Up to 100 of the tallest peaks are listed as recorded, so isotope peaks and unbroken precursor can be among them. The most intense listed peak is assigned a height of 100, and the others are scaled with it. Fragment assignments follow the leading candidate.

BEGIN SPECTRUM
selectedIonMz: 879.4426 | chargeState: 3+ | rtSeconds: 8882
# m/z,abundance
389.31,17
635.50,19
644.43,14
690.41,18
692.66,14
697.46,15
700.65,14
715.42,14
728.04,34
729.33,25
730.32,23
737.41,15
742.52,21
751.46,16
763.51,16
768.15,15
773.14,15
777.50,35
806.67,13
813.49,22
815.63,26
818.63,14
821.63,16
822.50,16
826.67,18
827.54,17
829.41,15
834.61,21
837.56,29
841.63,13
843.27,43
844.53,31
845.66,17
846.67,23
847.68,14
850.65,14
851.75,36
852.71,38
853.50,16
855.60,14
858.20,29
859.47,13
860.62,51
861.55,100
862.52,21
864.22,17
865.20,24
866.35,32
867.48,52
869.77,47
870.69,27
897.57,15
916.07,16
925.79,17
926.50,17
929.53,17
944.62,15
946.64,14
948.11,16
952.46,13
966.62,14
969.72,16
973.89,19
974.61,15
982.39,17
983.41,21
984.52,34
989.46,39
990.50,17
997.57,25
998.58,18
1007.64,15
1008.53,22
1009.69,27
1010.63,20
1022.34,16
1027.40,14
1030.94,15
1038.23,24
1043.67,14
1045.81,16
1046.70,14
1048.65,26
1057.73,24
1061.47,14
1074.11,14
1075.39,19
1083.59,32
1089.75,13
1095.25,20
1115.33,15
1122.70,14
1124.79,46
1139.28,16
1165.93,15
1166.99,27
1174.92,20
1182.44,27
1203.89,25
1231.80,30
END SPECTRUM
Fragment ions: 389.31 is y_3 +TLR | 690.41 is y_6 +ETA | 837.56 is y_7 +F | 984.52 is y_8 +M(ox) | 1083.59 is y_9 +V | 897.57 is y_16++ | 715.42 is b_7 | 843.27 is b_8 +Q | 1027.40 is b_10 +IA | 692.66 is b_13++ +KDL | 728.04 is b_14++ +A | 777.50 is b_15++ +V | 1124.79 is b_21++ | 1231.80 is b_23++ +TL
Rank 1: VEANADDQIAKDLAVVM(ox)FETATLR
Confidence: very strong
Formula: C113H186N30O40S | Calculated monoisotopic mass: 2635.3163 Da | Mass error: -3.9 ppm | Intensity explained: 17% | Precursor neutral mass: 2635.306 Da | Order taken from the database: V1-D7, I9-A10, K11-L13, E19-A21, T22-L23

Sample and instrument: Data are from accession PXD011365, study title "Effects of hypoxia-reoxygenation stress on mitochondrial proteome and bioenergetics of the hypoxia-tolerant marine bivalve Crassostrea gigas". This one is from Magallana gigas. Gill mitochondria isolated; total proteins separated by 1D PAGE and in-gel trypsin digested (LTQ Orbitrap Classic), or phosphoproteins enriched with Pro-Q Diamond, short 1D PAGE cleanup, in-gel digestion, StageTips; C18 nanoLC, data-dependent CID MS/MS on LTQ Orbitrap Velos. Sample details: material: gill mitochondria; extract: phosphoprotein-enriched mitochondrial proteins. The sample was digested using trypsin. Fragmentation: CID. Fragment m/z values are accurate only to about 0.5.